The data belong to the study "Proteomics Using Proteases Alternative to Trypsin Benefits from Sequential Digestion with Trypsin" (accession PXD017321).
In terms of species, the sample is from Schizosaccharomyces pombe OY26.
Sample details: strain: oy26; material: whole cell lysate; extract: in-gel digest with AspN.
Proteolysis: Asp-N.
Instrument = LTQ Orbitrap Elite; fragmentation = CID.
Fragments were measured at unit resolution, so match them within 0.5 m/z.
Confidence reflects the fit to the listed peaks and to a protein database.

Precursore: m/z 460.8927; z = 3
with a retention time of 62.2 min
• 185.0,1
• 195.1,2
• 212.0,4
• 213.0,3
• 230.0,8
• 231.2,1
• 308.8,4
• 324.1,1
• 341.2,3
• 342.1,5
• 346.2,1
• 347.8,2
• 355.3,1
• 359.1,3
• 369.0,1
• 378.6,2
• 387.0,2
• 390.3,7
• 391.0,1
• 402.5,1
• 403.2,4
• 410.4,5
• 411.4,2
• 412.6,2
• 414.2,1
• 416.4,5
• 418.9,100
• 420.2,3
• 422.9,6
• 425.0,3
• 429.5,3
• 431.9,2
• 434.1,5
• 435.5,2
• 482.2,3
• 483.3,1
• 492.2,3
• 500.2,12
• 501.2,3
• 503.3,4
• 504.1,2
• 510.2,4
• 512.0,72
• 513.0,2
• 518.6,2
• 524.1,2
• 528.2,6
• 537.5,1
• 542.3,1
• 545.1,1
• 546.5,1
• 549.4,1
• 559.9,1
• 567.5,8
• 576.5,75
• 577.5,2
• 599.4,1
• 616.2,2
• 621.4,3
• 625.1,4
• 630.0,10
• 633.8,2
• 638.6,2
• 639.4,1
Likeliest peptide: DNEWGYSRRVV
Conf.: almost certain
Chemical formula: C60H89N19O19 | Intensity explained: 61% | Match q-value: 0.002 | Organism: Schizosaccharomyces pombe | Observed mass: 1379.656 Da | Residues the ladder does not order: D1-N2, Y6-V11
Peak labels:
- y6^2+, 390.3
- y7^2+, 418.9
- y8^2+, 512.0
- y9^2+, 576.5
- b2, 230.0
- b3, 359.1